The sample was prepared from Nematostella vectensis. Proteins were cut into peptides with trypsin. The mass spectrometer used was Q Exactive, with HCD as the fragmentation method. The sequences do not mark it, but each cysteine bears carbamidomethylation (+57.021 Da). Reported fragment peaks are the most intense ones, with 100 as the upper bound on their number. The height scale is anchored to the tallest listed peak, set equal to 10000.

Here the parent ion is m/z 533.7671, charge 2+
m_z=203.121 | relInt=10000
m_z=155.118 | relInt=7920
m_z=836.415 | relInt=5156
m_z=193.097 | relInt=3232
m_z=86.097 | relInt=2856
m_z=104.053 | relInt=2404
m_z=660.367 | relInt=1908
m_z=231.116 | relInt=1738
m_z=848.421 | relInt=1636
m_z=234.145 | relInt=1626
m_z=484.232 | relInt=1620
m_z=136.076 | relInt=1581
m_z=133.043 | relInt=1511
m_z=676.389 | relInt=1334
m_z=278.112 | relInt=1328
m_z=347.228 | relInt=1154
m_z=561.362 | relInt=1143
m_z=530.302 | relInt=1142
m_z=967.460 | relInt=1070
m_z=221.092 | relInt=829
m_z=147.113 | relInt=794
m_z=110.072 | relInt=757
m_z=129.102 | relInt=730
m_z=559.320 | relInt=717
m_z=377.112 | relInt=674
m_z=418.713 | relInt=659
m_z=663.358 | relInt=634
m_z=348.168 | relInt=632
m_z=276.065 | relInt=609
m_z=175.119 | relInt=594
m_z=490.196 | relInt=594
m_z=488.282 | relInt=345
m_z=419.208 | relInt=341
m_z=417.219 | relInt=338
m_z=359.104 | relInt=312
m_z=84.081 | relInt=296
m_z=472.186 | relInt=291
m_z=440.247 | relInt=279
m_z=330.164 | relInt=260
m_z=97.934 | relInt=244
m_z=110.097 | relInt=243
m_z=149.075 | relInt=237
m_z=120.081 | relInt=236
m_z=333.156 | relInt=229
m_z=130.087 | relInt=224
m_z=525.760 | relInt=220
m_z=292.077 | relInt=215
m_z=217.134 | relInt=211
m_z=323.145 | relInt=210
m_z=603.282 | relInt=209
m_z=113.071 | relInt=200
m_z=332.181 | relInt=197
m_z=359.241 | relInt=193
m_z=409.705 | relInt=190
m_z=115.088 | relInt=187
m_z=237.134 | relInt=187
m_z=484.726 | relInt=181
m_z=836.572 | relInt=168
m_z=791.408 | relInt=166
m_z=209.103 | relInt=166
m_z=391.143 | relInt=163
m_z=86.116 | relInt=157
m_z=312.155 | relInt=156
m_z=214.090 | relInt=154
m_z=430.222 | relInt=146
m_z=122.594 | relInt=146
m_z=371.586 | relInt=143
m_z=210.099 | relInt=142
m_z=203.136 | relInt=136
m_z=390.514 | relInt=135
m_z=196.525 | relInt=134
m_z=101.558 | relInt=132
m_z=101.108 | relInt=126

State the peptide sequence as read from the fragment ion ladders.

Precursor record: m/z 533.7671 | charge 2+ | neutral mass 1065.520 Da.

Series: y; read from: C-terminus; start: water plus a proton (19.018):
y1 147.113: +128.095 = K
y2 234.145: +87.032 = S
y3 347.228: +113.083 = L/I
y5 561.362: +214.134 = a gap that could be L/I + T
y6 676.389: +115.027 = D
y7 836.415: +160.026 = C(+57.02)
y8 967.460: +131.045 = M
Gap between the last y ion and the whole peptide (MH+): 99.07 = V

b ions: N-terminus first, starting mass one proton (1.007):
b2 231.116: +230.109 = a gap that could be E + T, or M + V
b3 391.143: +160.027 = C(+57.02)

Together the steps give VMCD[214.134]LSK, with each open stretch written as its mass. Any L could be I.

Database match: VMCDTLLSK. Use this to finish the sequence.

214.134 = TL (calculated 214.132)
Total: 1065.520 Da calculated, 1065.520 Da from the precursor.

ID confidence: almost certain
Assigned peaks: y1 147.113, y2 234.145, y3 347.228, y5 561.362, y6 676.389, y7 836.415, y7++ 418.713, y8 967.460, y8++ 484.232, b2 231.116, b3 391.143, y1-H2O 129.102, y1-NH3 130.087, y7-H2O++ 409.705, a2 203.121, internal CD 276.065, internal MC 292.077, internal DTL-H2O 312.155, internal DTL 330.164, internal CDT-H2O 359.104, internal CDT 377.112, internal CDTL 490.196, imm. K-NH3 84.081, imm. L/I 86.097, imm. K 101.108, imm. M 104.053, imm. C(cam) 133.043